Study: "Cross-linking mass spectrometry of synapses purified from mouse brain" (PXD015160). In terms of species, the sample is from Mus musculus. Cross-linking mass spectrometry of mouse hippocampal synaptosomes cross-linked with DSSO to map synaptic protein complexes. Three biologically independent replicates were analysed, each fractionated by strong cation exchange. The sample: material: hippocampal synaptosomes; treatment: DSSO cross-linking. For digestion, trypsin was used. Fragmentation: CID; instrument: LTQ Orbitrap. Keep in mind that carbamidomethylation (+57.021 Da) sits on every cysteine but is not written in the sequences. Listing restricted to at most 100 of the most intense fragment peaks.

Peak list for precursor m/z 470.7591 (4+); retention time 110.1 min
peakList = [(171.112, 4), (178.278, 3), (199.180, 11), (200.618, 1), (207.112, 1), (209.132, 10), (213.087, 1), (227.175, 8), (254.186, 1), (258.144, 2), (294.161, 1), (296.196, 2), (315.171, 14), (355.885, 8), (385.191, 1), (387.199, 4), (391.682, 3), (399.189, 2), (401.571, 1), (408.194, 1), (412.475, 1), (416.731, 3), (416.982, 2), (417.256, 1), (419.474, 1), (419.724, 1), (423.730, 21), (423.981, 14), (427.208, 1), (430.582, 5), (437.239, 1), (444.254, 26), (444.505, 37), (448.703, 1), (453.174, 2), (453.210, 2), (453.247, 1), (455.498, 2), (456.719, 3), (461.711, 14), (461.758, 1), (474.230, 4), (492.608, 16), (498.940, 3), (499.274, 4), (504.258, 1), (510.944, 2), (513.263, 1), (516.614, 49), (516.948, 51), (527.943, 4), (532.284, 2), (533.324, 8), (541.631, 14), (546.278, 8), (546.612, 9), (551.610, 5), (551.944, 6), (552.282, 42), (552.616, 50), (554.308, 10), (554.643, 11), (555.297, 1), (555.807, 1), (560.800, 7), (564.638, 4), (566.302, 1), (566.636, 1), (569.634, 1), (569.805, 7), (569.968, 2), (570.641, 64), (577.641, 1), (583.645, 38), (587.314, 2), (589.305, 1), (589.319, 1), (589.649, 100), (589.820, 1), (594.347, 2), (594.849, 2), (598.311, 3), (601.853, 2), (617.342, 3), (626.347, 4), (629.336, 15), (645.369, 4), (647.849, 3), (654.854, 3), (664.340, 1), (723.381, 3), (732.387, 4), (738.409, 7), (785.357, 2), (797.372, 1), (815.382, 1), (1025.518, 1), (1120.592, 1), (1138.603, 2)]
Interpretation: IGSFWSHPLLIPDNRK
Certainty: almost certain
Modified residues: none
Monoisotopic mass: 1879.0105 Da
Matched intensity: 40%
Cleavages seen: 13 of 15
Precursor neutral mass: 1879.007 Da
Assigned peaks: y3 (417.256), y3++ (209.132), y4 (532.284), y5 (629.336), y5++ (315.171), y9++ (533.324), y9+++ (355.885), y10++ (601.853), y10+++ (401.571), y11++ (645.369), y11+++ (430.582), y12++ (738.409), y12+++ (492.608), y13+++ (541.631), y14+++ (570.641), y15+++ (589.649), b2 (171.112), b3 (258.144), b7 (815.382), b7++ (408.194), b8++ (456.719), b9 (1025.518), b9++ (513.263), b10 (1138.603), b10++ (569.805), b11++ (626.347), b13++ (732.387), y3-NH3++ (200.618), b4-H2O (387.199), b7-H2O (797.372), b7-H2O++ (399.189), b9-H2O++ (504.258), b10-H2O (1120.592), b10-H2O++ (560.800), b11-H2O++ (617.342), b13-H2O++ (723.381)